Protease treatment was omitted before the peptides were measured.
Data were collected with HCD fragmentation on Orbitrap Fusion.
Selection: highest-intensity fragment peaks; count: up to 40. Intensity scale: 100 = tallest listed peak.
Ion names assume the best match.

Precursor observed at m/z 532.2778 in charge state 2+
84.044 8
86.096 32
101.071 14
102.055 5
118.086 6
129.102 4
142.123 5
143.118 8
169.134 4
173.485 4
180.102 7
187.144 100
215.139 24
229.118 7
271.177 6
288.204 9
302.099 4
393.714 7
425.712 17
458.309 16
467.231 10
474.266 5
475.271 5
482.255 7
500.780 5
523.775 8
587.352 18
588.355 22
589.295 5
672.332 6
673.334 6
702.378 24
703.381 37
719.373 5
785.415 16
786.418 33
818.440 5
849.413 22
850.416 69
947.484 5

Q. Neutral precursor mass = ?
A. Mass (neutral) 1062.541 Da, computed as (m/z − 1.00728) × 2.

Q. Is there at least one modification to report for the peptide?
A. Yes. On the peptide: oxidation on M3.

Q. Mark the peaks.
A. y(2)+ (288.204); y(4)+ (458.309); y(5)+ (587.352); y(6)+ (702.378); y(7)+ (849.413); b(2)+ (215.139); y(2)-NH3+ (271.177); y(7)-CH4SO+ (785.415); a(2)+ (187.144); internal-DEG (302.099); immonium E-H2O (84.044); immonium L/I (86.096); immonium E (102.055)

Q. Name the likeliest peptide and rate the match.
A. TLM(ox)DEGLRL
Estimated confidence: firm

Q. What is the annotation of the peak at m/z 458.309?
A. m/z 458.309 is y(4)+: the last 4 residues (GLRL), charge 1+.